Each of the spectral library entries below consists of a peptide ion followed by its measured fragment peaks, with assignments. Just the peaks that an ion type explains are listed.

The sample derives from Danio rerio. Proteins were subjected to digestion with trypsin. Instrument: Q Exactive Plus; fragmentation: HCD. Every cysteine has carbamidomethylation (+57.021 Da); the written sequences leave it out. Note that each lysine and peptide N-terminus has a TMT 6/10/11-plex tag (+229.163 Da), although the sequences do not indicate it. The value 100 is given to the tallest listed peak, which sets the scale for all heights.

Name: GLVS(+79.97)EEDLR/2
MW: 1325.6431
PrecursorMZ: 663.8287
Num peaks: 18
102.055 4 immonium E
112.086 2 immonium R-NH3
158.091 2 y1-NH3+
175.118 15 y1+
230.169 13 tag ion
271.174 3 y2-NH3+
287.189 3 b1+
288.201 70 y2+
372.278 3 a2+
400.273 7 b2+
403.227 2 y3+
499.339 4 b3+
568.362 3 b4-H3PO4+
614.836 100 p-H3PO4++
697.403 5 b5-H3PO4+
826.445 2 b6-H3PO4+
941.471 39 b7-H3PO4+
1054.547 2 b8-H3PO4+
Conf.: almost certain, 99%